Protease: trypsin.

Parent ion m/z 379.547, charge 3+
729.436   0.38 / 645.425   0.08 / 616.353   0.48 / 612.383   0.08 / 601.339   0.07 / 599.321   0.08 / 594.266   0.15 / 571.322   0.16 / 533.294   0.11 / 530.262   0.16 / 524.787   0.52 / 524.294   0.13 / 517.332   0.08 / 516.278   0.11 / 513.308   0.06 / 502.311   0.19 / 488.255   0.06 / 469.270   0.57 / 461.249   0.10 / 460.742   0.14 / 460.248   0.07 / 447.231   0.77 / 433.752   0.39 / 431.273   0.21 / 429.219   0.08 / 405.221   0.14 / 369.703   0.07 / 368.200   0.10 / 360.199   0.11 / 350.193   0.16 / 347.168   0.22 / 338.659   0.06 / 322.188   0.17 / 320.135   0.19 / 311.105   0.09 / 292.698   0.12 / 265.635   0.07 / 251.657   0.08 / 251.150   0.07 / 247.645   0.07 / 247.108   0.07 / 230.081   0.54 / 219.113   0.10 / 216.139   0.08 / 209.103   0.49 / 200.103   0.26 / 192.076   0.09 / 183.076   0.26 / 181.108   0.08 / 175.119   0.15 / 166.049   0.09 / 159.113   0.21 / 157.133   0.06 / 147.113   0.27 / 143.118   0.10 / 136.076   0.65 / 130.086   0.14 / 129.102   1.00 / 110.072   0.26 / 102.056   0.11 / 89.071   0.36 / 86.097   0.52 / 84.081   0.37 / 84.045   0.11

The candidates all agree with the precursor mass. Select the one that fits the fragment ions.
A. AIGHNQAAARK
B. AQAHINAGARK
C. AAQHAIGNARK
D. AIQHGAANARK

Option: B; peptide: AQAHINAGARK. Matched fragment ions of the b and y series: 2 for A, 11 for B, 4 for C and 2 for D.

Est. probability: 99%
Explained peaks:
y1 147.11
y4 431.27
y4^2 216.14
y5 502.31
y5^2 251.66
y6 616.35
y7 729.44
y8^2 433.75
y9^2 469.27
y10^2 533.29
b2 200.10
y1-18 129.10
y1-17 130.09
y6-17 599.32
y10-17^2 524.79
b2-17 183.08
internal AHI 322.19
Q-17 immonium 84.05
K-17 immonium 84.08
L/I immonium 86.10
H immonium 110.07